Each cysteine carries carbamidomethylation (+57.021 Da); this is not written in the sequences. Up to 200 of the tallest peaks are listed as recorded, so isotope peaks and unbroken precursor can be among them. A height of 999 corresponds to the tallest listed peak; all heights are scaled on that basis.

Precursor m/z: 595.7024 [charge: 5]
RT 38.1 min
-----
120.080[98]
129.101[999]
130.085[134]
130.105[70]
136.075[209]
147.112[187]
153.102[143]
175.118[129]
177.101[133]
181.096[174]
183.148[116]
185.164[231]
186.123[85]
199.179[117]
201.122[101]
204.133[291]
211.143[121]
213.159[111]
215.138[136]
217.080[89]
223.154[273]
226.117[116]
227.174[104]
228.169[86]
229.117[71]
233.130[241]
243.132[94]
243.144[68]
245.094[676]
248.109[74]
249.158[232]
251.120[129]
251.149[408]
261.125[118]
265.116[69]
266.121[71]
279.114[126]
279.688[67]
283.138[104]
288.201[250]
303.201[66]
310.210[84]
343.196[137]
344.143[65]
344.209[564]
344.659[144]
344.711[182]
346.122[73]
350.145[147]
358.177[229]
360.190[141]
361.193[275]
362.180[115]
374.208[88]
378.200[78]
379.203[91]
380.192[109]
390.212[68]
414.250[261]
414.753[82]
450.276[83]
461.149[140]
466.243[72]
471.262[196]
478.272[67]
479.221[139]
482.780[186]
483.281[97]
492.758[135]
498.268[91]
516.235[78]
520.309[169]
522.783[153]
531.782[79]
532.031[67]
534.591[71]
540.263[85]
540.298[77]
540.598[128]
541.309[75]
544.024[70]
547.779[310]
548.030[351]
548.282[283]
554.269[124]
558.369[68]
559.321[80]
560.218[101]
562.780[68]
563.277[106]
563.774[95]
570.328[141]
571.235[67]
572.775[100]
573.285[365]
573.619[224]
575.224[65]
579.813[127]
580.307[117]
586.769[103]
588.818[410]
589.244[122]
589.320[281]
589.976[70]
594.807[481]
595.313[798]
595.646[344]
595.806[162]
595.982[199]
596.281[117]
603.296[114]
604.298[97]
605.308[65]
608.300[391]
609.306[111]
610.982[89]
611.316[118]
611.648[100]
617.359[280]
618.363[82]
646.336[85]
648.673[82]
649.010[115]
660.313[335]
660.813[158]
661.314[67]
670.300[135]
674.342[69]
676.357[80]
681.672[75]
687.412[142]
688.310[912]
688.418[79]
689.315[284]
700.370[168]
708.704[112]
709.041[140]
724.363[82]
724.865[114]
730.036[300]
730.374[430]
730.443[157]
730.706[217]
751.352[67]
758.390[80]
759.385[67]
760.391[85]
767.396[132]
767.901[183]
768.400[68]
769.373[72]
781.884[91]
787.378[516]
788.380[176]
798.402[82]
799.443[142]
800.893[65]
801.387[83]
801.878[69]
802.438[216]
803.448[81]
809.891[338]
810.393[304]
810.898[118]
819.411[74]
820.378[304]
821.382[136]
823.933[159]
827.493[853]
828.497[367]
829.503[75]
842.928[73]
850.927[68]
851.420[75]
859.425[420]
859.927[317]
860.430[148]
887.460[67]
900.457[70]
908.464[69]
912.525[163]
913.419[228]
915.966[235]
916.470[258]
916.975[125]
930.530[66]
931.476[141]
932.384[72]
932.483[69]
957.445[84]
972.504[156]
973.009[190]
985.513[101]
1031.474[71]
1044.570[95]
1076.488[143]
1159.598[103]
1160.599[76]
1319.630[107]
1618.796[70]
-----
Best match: VKDTEDVPM(ox)ILVGNKCDLEDERVVGK
Confidence: secure, 99%
PTMs: oxidation on M9; Chemical formula: C125H212N34O45S2; Monoisotopic mass: 2973.4787 Da; Mass error: -1.0 ppm; Share of listed intensity explained: 41%; Protein match: Ras-related protein Rap-1A (RAP1A, P62834); Position in protein: 103-128; Species: Homo sapiens; Order not shown by the fragments: V1-K2, T4-E5, P8-M9, G13-N14, R22-V23
Peak identities: 129.101 = y(1)-H2O | 130.085 = y(1)-NH3 | 130.105 = y(1)-H2O isotope | 147.112 = y(1) | 186.123 = y(2)-H2O | 204.133 = y(2) | 211.143 = b(2)-NH3 | 228.169 = b(2) | 279.688 = y(5)++ | 303.201 = y(3) | 343.196 = b(3) | 344.143 = int. EDV | 344.209 = y(6)++ | 344.659 = b(6)++ | 344.711 = y(6)++ isotope | 346.122 = int. DTE | 358.177 = int. PM(ox)I | 374.208 = int. M(ox)IL | 461.149 = int. DTED | 466.243 = y(8)++ | 471.262 = int. PM(ox)IL | 516.235 = b(9)++ | 522.783 = y(9)++ | 540.263 = y(14)+++ | 540.598 = y(14)+++ isotope | 558.369 = y(5) | 570.328 = int. PM(ox)ILV | 572.775 = b(10)++ | 573.285 = b(5) | 610.982 = y(16)+++ | 611.316 = y(16)+++ isotope | 611.648 = y(16)+++ 2nd isotope | 648.673 = y(17)+++ | 649.010 = y(17)+++ isotope | 660.313 = y(11)++ | 660.813 = y(11)++ isotope | 661.314 = y(11)++ 2nd isotope | 670.300 = b(6)-H2O | 687.412 = y(6) | 688.310 = b(6) | 688.418 = y(6) isotope | 689.315 = b(6) isotope | 724.363 = y(12)++ | 724.865 = y(12)++ isotope | 730.036 = y(19)+++ | 730.374 = y(19)+++ isotope | 730.706 = y(19)+++ 2nd isotope | 759.385 = a(7) | 769.373 = b(7)-H2O | 787.378 = b(7) | 788.380 = b(7) isotope | 800.893 = y(14)-H2O++ | 802.438 = y(7) | 803.448 = y(7) isotope | 809.891 = y(14)++ | 810.393 = y(14)++ isotope | 810.898 = y(14)++ 2nd isotope | 859.425 = y(15)++ | 859.927 = y(15)++ isotope | 860.430 = y(15)++ 2nd isotope | 915.966 = y(16)++ | 916.470 = y(16)++ isotope | 916.975 = y(16)++ 2nd isotope | 931.476 = y(8) | 932.483 = y(8) isotope | 957.445 = b(17)-NH3++ | 972.504 = y(17)++ | 973.009 = y(17)++ isotope | 1031.474 = b(9) | 1044.570 = y(9) | 1159.598 = y(10) | 1160.599 = y(10) isotope | 1319.630 = y(11)

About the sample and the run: Source organism: Homo sapiens. Sample details: clinical group: histologically normal; time: fetal; material: heart; extract: basic reversed-phase peptide fractionation; method: basic reversed-phase fractionation, LTQ Orbitrap Elite; fraction: 18. Cleaved with trypsin. Note that fragmentation was by HCD.